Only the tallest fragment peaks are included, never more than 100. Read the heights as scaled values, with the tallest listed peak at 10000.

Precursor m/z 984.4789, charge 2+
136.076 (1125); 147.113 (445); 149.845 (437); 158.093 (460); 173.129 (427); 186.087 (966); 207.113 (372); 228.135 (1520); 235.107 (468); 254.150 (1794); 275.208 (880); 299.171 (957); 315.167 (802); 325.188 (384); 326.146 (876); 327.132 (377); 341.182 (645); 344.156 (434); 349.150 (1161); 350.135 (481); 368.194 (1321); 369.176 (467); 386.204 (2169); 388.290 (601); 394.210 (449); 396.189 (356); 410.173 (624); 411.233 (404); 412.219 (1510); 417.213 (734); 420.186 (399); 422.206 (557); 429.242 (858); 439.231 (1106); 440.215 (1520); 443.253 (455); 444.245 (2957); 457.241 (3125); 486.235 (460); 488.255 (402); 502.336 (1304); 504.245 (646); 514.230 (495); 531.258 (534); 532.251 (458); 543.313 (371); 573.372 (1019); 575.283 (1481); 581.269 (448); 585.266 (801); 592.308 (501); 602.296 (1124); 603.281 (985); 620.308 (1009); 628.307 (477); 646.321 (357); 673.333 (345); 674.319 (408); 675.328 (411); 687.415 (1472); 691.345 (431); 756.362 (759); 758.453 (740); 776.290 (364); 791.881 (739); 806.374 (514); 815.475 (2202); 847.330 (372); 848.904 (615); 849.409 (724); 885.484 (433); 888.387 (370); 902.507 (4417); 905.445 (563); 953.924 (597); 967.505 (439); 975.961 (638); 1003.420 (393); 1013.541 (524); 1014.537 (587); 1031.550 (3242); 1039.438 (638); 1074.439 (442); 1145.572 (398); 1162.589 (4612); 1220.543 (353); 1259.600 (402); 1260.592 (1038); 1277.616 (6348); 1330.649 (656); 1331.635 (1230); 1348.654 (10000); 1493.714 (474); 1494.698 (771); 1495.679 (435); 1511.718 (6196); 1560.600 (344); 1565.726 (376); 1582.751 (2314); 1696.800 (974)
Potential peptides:
- ASLNAYADMESGANANLKK (99%)
Elemental formula: C82H134N24O30S | Calculated mass: 1966.9418 Da | Precursor error: +0.7 ppm | Bond coverage: 17 of 18 | Protein match: MotA/TolQ/ExbB proton channel family protein (PBR_1102, D8E012) | Taxon: Segatella baroniae
Peak assignments: 147.113 y1; 275.208 y2; 388.290 y3; 502.336 y4; 573.372 y5; 687.415 y6; 758.453 y7; 815.475 y8; 902.507 y9; 1031.550 y10; 1162.589 y11; 1277.616 y12; 1348.654 y13; 1511.718 y14; 756.362 y14++; 1582.751 y15; 791.881 y15++; 1696.800 y16; 848.904 y16++; 905.445 y17++; 386.204 b4; 457.241 b5; 620.308 b6; 691.345 b7; 806.374 b8; 885.484 y9-NH3; 1013.541 y10-H2O; 1145.572 y11-NH3; 1259.600 y12-H2O; 1260.592 y12-NH3; 1330.649 y13-H2O; 1331.635 y13-NH3; 1493.714 y14-H2O; 1494.698 y14-NH3; 1565.726 y15-NH3; 254.150 b3-H2O; 368.194 b4-H2O; 369.176 b4-NH3; 439.231 b5-H2O; 440.215 b5-NH3; 602.296 b6-H2O; 603.281 b6-NH3; 673.333 b7-H2O; 674.319 b7-NH3; 429.242 a5; 592.308 a6; 975.961 prec-NH3++; 158.093 internal NA-CO; 186.087 internal NA; 207.113 internal AY-CO; 228.135 internal LN; 235.107 internal AY; 299.171 internal LNA; 315.167 internal SLN; 349.150 internal NAY; 350.135 internal YAD; 420.186 internal NAYA; 136.076 immonium Y; 849.409 y16++ iso1; 1014.537 y10-H2O iso1

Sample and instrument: Sample from Segatella baroniae B14. Conditions of this sample: strain: B14; material: cells; medium: M2-B. Enzymatic digestion was performed using trypsin. Fragmentation by HCD; spectra measured on Q Exactive HF.